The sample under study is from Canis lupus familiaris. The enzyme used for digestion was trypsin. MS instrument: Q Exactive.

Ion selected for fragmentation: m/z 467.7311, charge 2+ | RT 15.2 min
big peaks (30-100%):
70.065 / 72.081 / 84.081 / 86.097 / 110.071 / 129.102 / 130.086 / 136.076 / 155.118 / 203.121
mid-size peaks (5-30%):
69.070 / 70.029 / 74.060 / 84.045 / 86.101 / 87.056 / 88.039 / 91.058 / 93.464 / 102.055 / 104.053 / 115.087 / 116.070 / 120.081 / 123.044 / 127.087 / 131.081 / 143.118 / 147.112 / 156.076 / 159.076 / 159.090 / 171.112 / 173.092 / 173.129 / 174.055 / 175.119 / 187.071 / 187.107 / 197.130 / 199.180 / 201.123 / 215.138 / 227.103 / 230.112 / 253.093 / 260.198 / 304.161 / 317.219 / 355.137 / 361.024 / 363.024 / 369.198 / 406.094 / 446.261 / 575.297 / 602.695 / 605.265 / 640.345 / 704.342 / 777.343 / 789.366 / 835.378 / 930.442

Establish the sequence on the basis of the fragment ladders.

Precursor m/z = 467.7311, charge = 2+, neutral mass = 933.448 Da.

For the y series, read from the C-terminus and start from water plus a proton (19.018):
y1 147.112: +128.094 = K
y2 260.198: +113.086 = L/I
y3 317.219: +57.021 = G
y4 446.261: +129.042 = E
y5 575.297: +129.036 = E
y6 704.342: +129.045 = E
y7 835.378: +131.036 = M
What is left from the last y ion to MH+: 99.08 = V

The spectrum is assigned to VMEEEGLK, calculated mass 933.448 Da. Note that the steps do not separate L from I.

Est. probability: 99%
Assignments: 72.08 -> immonium V, 84.05 -> immonium E-H2O, 84.08 -> immonium K-NH3, 86.10 -> immonium L/I, 102.06 -> immonium E, 104.05 -> immonium M, 129.10 -> y1-H2O, 130.09 -> y1-NH3, 147.11 -> y1, 203.12 -> a2, 260.20 -> y2, 317.22 -> y3, 446.26 -> y4, 575.30 -> y5, 704.34 -> y6, 835.38 -> y7